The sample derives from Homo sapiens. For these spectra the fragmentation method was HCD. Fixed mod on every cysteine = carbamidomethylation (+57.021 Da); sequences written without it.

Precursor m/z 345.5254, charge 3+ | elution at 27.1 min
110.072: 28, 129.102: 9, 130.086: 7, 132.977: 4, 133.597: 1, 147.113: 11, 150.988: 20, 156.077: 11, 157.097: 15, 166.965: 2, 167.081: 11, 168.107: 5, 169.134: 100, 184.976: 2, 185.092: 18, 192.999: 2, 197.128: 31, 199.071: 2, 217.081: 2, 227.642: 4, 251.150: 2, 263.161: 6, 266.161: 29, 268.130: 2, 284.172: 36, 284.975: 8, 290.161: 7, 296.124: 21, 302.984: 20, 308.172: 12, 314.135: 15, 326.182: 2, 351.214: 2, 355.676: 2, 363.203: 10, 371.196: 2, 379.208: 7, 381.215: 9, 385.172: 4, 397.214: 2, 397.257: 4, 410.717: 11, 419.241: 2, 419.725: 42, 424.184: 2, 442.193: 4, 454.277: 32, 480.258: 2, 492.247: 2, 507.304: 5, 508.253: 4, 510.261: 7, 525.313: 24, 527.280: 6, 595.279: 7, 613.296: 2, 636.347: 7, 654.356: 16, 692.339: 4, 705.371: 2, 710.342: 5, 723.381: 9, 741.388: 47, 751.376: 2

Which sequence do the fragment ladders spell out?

Precursor m/z = 345.5254, charge = 3+, neutral mass = 1033.554 Da.

y series, read from the C-terminus, beginning at water plus a proton (19.018):
y1 147.113: +128.095 = K
y2 284.172: +137.059 = H
y3 397.257: +113.085 = L/I
y4 454.277: +57.020 = G
y5 525.313: +71.036 = A
y6 654.356: +129.043 = E
y7 741.388: +87.032 = S
The whole peptide (MH+) lies 293.17 above the last y ion, matching a mass that would fit H + R

b fragments, read from the N-terminus, starting with one proton (1.007):
b2 197.128: +196.121 = a mass that would fit P + V
b4 381.215: +184.087 = a mass that would fit P + S
b5 510.261: +129.046 = E

Across the two ladders, b 197.128 to the complement of y 741.388: 97.05 = P

Combined: (196.121 Da)PSEAGLHK. These steps give only the mass of each gap. Any L could be I.

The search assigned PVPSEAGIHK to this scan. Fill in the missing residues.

The gap of 196.121 is PV, calculated 196.121.
Calculated mass 1033.556 Da; observed 1033.554 Da.

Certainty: 99%
Assignments: y1 (147.11), y2 (284.17), y3 (397.26), y4 (454.28), y4++ (227.64), y5 (525.31), y5++ (263.16), y6 (654.36), y7 (741.39), y7++ (371.20), y8++ (419.73), b2 (197.13), b4 (381.22), b5 (510.26), y1-H2O (129.10), y1-NH3 (130.09), y2-H2O (266.16), y6-H2O (636.35), y7-H2O (723.38), y8-H2O++ (410.72), b4-H2O (363.20), b5-H2O (492.25), a2 (169.13), internal PS-CO (157.10), internal PS-H2O (167.08), internal PS (185.09), internal SE-H2O (199.07), internal SE (217.08), internal IH (251.15), internal PSE-H2O (296.12), internal GIH (308.17), internal PSE (314.14), internal AGIH (379.21), internal PSEA (385.17), internal PSEAG (442.19), H immonium (110.07)